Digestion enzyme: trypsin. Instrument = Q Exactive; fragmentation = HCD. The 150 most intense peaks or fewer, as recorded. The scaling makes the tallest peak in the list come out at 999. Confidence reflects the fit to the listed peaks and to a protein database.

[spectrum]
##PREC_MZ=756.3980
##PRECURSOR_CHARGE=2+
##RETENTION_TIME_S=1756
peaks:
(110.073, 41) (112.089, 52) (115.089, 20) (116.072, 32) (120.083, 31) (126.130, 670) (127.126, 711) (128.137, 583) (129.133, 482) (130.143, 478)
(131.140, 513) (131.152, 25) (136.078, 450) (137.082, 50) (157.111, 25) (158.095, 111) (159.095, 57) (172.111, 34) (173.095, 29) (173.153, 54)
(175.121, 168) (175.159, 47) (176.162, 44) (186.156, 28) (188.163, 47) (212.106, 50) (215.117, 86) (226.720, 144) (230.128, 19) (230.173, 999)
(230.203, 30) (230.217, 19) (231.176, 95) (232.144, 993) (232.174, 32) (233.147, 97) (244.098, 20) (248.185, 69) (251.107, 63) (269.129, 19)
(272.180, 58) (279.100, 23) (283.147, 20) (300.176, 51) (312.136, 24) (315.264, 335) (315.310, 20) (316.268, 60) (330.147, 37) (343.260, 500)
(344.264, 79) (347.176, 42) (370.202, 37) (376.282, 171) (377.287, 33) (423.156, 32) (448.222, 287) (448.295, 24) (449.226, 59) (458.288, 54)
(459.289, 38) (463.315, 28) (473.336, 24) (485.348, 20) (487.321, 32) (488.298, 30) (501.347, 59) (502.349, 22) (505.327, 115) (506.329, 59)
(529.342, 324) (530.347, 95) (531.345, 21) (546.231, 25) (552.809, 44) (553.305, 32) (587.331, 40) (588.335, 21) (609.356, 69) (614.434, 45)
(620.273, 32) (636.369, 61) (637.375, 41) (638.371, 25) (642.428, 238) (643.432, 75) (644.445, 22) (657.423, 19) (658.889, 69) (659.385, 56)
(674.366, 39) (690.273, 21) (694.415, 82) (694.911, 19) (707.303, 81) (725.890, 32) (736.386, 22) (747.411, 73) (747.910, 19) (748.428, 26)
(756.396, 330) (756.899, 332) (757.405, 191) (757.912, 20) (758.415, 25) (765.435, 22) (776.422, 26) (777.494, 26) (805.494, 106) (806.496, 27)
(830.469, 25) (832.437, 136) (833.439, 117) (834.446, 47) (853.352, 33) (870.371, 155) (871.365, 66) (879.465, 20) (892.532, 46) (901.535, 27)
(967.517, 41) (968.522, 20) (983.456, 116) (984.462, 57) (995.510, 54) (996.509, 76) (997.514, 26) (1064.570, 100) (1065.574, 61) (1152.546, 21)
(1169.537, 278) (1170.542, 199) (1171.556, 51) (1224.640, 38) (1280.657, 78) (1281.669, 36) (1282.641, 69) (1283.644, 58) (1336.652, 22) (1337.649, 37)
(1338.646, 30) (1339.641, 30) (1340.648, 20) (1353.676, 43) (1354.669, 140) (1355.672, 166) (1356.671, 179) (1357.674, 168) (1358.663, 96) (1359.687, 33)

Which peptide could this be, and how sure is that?
[TMT6plex]-IWIYSGDTDGR, near certain

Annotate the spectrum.
112.089 = imm R-NH3, 126.130 = tag reporter, 127.126 = tag reporter, 128.137 = tag reporter, 129.133 = tag reporter, 130.143 = tag reporter, 131.140 = tag reporter, 131.152 = tag reporter, 136.078 = imm Y, 137.082 = imm Y M+1, 157.111 = y(1)-H2O, 158.095 = y(1)-NH3, 159.095 = imm W, 175.121 = y(1), 215.117 = y(2)-NH3, 230.173 = whole tag, 231.176 = whole tag M+1, 232.144 = y(2), 233.147 = y(2) M+1, 251.107 = internal YS, 272.180 = internal WI-CO, 300.176 = internal WI, 315.264 = a(1), 316.268 = a(1) M+1, 330.147 = y(3)-NH3, 343.260 = b(1), 344.264 = b(1) M+1, 347.176 = y(3), 423.156 = internal YSGD, 448.222 = y(4), 449.226 = y(4) M+1, 501.347 = a(2), 502.349 = a(2) M+1, 529.342 = b(2), 530.347 = b(2) M+1, 531.345 = b(2) M+2, 614.434 = a(3), 620.273 = y(6), 642.428 = b(3), 643.432 = b(3) M+1, 644.445 = b(3) M+2, 690.273 = y(7)-NH3, 707.303 = y(7), 756.396 = p^2+, 756.899 = p^2+ M+1, 757.405 = p^2+ M+2, 757.912 = p^2+ M+3, 777.494 = a(4), 805.494 = b(4), 806.496 = b(4) M+1, 853.352 = y(8)-NH3, 870.371 = y(8), 871.365 = y(8) M+1, 892.532 = b(5), 983.456 = y(9), 984.462 = y(9) M+1, 1064.570 = b(7), 1065.574 = b(7) M+1, 1169.537 = y(10), 1170.542 = y(10) M+1, 1171.556 = y(10) M+2, 1280.657 = b(9), 1281.669 = b(9) M+1
Another precursor seems to contribute: [TMT6plex]-LDESTGYIDYDQMEK[TMT6plex] (3+), giving 376.282 = y(1), 458.288 = b(2), 505.327 = y(2), 587.331 = b(3), 636.369 = y(3), 674.366 = b(4), 832.437 = b(6), 879.465 = y(5), 995.510 = b(7)